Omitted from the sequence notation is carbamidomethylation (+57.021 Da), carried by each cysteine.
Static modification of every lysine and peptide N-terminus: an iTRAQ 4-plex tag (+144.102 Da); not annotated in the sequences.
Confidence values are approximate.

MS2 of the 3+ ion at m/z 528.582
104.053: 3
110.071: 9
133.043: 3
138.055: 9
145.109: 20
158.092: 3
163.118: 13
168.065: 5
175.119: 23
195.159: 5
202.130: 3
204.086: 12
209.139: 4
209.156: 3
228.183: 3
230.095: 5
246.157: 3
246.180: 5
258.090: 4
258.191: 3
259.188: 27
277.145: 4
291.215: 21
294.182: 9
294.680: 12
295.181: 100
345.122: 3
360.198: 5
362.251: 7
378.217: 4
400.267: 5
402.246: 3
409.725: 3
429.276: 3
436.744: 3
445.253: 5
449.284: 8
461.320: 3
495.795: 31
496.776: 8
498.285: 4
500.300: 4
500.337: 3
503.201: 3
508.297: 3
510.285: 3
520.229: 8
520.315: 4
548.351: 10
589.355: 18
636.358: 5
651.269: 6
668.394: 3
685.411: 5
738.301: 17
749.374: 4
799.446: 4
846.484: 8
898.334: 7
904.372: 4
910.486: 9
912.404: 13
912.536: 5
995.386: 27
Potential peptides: {"KGDPCSMCGQR": 0.99}
Modified residues: only the fixed ones | Elemental formula: C56[13C]6H106N20[15N]2O20S3 | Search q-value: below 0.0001 | From protein: GLI pathogenesis-related 1 like 3 (Glipr1l3, A0A1W2P7V2) | Measured neutral mass: 1582.724 Da | Residues whose order the peaks leave open: G2-D3, G9-Q10
Interpreted peaks: {"y1": 175.119, "y3": 360.198, "y4": 520.229, "y5": 651.269, "y6": 738.301, "y7": 898.334, "y8": 995.386, "b1^2": 209.156, "b3": 589.355, "b3^2": 295.181, "y1-17": 158.092, "y4-17": 503.201, "b4-18": 668.394, "int(PCS)": 345.122, "imm(M)": 104.053, "imm(C(cam))": 133.043, "tag ion": 145.109}

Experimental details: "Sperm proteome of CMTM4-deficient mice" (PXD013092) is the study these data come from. Taxonomy: Mus musculus. Sample details: material: sperm; itraq mix: Cmtm4 knockout and wild type. Protein digestion was performed with trypsin. These spectra were measured on Q Exactive.